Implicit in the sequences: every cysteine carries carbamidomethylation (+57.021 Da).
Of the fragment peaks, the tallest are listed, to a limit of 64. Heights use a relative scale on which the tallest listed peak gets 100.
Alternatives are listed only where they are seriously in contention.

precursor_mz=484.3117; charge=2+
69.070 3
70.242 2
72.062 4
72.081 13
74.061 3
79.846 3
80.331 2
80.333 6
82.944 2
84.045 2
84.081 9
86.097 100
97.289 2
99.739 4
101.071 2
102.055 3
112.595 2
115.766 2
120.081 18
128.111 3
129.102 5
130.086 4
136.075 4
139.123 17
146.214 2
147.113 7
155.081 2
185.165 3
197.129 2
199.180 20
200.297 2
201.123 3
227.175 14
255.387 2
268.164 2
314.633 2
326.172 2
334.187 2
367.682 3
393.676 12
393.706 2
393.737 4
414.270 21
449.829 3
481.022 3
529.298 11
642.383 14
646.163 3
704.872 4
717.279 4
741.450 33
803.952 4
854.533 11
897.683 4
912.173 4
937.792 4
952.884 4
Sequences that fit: {"ILVLDGPLK": "99%"}
Mods: none; Theoretical neutral mass: 966.6114 Da; Intensity explained: 62%; Protein match: Ras-associating domain-containing protein (A0A5K4FAD1); Location: 762-770; Protein's organism: Schistosoma mansoni; Order not shown by the fragments: G6-L8
Peak identities:
86.097: imm L/I
741.450: y7
414.270: y4
199.180: a2
642.383: y6
227.175: b2
72.081: imm V
854.533: y8
529.298: y5
84.081: imm K-17
147.113: y1
129.102: y1-18
130.086: y1-17
155.081: internal GP
268.164: internal GPL

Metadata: Source species: Schistosoma mansoni. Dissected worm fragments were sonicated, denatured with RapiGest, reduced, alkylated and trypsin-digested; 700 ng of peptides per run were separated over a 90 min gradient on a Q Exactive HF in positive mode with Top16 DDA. Conditions of this sample: material: esophageal fragment of adult worm; time: adult, 45 days after mouse infection. Peptides were produced with trypsin as the protease. Analysis was carried out on Q Exactive HF.